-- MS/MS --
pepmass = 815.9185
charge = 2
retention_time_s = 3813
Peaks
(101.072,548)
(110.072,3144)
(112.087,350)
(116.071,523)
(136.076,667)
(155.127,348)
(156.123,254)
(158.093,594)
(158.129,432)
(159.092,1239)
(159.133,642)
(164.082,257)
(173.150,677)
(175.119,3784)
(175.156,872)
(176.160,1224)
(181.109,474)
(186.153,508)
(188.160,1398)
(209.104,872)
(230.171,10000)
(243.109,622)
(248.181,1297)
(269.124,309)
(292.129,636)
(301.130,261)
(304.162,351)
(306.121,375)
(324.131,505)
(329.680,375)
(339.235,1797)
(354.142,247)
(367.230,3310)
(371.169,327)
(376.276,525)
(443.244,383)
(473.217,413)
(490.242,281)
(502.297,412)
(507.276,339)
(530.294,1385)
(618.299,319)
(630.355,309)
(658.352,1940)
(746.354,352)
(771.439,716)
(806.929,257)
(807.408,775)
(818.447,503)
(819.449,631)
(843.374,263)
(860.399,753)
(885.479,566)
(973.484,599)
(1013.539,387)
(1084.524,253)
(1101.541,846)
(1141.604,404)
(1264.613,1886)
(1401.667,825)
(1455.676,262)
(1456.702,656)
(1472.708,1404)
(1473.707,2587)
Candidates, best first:
* [TMT6plex]-HYQINQQWER (high, 99%)
Intensity explained: 69%
Protein: Fibronectin (FN1, P07589)
Protein positions: 59-68
Protein's organism: Bos taurus
Residues the ladder does not order: none
Assignments:
175.119 → y1
304.162 → y2
490.242 → y3
618.299 → y4
746.354 → y5
860.399 → y6
973.484 → y7
1101.541 → y8
1264.613 → y9
367.230 → b1
530.294 → b2
658.352 → b3
771.439 → b4
885.479 → b5
443.244 → b5++
1013.539 → b6
507.276 → b6++
1141.604 → b7
1456.702 → b9
158.093 → y1-NH3
473.217 → y3-NH3
843.374 → y6-NH3
1084.524 → y8-NH3
339.235 → a1
502.297 → a2
630.355 → a3
807.408 → precursor-NH3++
243.109 → internal NQ
292.129 → internal YQ
371.169 → internal NQQ
101.072 → imm Q
110.072 → imm H
112.087 → imm R-NH3
136.076 → imm Y
159.092 → imm W
230.171 → whole tag

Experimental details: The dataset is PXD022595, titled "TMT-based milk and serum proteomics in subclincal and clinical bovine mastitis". The biological source of the sample is Bos taurus. Naturally occurring bovine mastitis was studied by quantifying milk and serum proteome changes in healthy cows, cows with subclinical mastitis and cows with clinical mastitis. Samples from individual cows were TMT sixplex labelled together with a pooled internal standard and analysed by shotgun LC-MS/MS; these runs are the serum sets. Sample conditions: material: serum. Proteolysis was carried out with trypsin. The data come from Q Exactive.